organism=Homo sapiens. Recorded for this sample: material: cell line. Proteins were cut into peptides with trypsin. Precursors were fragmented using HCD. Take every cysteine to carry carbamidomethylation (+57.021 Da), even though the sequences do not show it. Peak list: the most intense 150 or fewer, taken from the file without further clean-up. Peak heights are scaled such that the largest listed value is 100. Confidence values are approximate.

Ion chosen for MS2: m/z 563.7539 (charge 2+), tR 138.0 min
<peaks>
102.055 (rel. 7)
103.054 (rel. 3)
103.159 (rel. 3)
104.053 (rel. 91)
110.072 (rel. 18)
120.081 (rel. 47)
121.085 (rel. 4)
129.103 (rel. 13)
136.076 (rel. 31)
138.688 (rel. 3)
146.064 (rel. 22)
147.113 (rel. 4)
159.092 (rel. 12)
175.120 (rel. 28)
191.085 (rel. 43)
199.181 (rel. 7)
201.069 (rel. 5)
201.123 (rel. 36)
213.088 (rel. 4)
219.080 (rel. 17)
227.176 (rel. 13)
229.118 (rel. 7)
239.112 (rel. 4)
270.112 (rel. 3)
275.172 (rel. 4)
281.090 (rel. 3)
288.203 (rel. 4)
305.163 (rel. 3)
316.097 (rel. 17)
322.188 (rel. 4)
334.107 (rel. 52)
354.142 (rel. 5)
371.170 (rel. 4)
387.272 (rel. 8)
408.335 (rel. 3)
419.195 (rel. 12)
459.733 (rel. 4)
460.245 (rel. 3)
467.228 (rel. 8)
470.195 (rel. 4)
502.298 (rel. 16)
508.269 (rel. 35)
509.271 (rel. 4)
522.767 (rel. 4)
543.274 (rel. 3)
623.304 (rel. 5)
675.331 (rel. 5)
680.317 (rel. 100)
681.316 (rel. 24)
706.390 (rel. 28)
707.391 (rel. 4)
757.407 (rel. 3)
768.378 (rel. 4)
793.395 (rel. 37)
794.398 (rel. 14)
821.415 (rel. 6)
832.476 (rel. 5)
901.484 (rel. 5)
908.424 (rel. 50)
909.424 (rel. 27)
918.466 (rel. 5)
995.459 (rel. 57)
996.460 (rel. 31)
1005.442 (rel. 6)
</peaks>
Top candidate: MSDIGDWFR
Conf.: confident, 99%
Other contenders: none close
Modified residues: none
Precursor mass error: +1.7 ppm
Bond coverage: 7 of 8
From protein: Derlin-1 (DERL1, Q9BUN8)
Location: 1-9
Protein's organism: Homo sapiens
What each peak is: imm M at 104.05 | imm F at 120.08 | imm F isotope at 121.09 | imm W at 159.09 | y1 at 175.12 | a2 at 191.09 | b2-H2O at 201.07 | int. DI-CO at 201.12 | b2 at 219.08 | int. DI at 229.12 | y2-NH3 at 305.16 | b3-H2O at 316.10 | y2 at 322.19 | b3 at 334.11 | y3 at 508.27 | y3 isotope at 509.27 | y5 at 680.32 | y5 isotope at 681.32 | y6 at 793.40 | y6 isotope at 794.40 | y7 at 908.42 | y7 isotope at 909.42 | y8 at 995.46 | y8 isotope at 996.46